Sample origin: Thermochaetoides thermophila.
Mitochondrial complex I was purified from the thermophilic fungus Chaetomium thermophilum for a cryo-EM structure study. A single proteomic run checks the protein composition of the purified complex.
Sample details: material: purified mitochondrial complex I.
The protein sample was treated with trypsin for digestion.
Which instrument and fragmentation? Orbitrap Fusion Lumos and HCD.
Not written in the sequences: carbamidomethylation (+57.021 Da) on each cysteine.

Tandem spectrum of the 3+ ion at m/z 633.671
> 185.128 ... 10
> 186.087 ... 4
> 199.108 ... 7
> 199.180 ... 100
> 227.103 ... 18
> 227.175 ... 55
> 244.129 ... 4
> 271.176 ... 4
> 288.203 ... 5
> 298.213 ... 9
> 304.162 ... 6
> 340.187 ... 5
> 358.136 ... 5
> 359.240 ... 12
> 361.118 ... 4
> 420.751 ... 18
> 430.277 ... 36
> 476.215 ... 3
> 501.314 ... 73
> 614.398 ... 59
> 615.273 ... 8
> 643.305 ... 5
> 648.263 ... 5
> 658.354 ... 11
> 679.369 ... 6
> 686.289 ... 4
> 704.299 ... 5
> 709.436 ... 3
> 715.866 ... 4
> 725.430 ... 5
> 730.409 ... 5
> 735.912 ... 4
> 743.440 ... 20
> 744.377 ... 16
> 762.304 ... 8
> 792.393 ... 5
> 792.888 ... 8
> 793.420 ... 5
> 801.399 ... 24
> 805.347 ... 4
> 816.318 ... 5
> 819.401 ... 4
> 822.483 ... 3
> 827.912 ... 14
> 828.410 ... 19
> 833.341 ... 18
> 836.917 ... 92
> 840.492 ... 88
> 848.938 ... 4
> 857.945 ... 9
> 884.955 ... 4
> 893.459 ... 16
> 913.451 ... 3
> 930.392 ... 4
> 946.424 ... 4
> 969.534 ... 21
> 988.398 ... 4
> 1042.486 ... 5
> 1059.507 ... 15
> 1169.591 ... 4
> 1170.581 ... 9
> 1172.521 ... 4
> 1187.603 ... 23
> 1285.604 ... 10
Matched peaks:
288.20 y2 +IR
359.24 y3 +A
430.28 y4 +A
501.31 y5 +A
614.40 y6 +L
743.44 y7 +E
840.49 y8 +P
420.75 y8(2+)
969.53 y9 +E
1187.60 y10 +W[Dioxidation]
658.35 y11(2+) +K
715.87 y12(2+) +D
744.38 y13(2+) +G
801.40 y14(2+) +N
836.92 y15(2+) +A
893.46 y16(2+) +L
227.18 b2 +LL
298.21 b3 +A
1059.51 b9
1285.60 b11 +PE
643.31 b11(2+)
271.18 y2-17
725.43 y7-18
822.48 y8-18
1169.59 y10-18
1170.58 y10-17
792.39 y14-18(2+)
792.89 y14-17(2+)
827.91 y15-18(2+)
828.41 y15-17(2+)
1042.49 b9-17
199.18 a2
185.13 internal-LA
186.09 internal-AN
199.11 internal-EP-28
227.10 internal-EP
244.13 internal-DK
340.19 internal-PEL
358.14 internal-ANGD
476.22 internal-KW[Dioxidation]E
Ranking: {"LLANGDKW[Dioxidation]EPELAAAIR": "very likely"}
PTMs: dioxidation on W8
Molecular formula: C84H135N23O27
Calculated monoisotopic mass: 1897.9898 Da
Intensity explained: 86%
Bonds covered: 15 of 16
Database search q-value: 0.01
Taxon: Chaetomium thermophilum
Precursor neutral mass: 1897.991 Da